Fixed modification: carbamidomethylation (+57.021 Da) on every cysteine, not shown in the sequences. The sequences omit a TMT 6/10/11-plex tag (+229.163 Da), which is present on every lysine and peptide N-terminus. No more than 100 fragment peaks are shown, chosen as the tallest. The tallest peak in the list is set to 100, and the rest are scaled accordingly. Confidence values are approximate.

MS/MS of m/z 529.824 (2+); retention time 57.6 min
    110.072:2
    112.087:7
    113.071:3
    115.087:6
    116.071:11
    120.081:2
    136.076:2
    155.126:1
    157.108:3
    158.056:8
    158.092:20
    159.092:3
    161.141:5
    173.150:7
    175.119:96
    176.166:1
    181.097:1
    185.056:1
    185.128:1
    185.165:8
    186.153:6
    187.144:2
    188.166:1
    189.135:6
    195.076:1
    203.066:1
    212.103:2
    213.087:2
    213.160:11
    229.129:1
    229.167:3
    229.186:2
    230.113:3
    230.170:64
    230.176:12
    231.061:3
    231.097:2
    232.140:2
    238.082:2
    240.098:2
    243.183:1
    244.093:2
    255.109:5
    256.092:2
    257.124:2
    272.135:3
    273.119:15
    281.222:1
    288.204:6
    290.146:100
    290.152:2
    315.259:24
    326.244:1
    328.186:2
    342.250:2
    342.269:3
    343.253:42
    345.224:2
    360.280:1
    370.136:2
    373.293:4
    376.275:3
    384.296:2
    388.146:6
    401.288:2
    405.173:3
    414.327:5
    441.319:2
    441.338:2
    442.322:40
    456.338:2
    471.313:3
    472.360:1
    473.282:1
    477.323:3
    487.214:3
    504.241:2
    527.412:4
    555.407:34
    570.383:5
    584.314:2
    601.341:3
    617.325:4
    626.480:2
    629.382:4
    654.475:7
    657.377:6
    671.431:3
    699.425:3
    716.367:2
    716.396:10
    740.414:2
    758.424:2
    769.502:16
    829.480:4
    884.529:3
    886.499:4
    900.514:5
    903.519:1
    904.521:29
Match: IVLVDDR
Probability: 0.99
Other contenders: nothing close
Share of listed intensity explained: 69%
Bond coverage: 6 of 6
What each peak is:
175.119	y1
290.146	y2
405.173	y3
504.241	y4
617.325	y5
716.396	y6
343.253	b1
442.322	b2
555.407	b3
654.475	b4
769.502	b5
884.529	b6
157.108	y1-H2O
158.092	y1-NH3
272.135	y2-H2O
273.119	y2-NH3
388.146	y3-NH3
487.214	y4-NH3
315.259	a1
414.327	a2
527.412	a3
626.480	a4
185.165	internal-VL-CO
203.066	internal-DD-CO
213.160	internal-VL
231.061	internal-DD
328.186	internal-LVD
112.087	imm. R-NH3
230.170	cleaved tag
Further peaks fit a co-eluting peptide: LQGETLDQQLGR (3+, m/z 529.63): y2 232.140, y3 345.224, b2 471.313, y4 473.282, y5 601.341, b4 657.377, y6 716.367, b5 758.424

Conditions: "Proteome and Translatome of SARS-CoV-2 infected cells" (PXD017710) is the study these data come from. Sampled organism(s): Homo sapiens. The sample: run type: fraction series; material: cells; fraction: 3. The digest was prepared with trypsin. Setup: Q Exactive HF, HCD.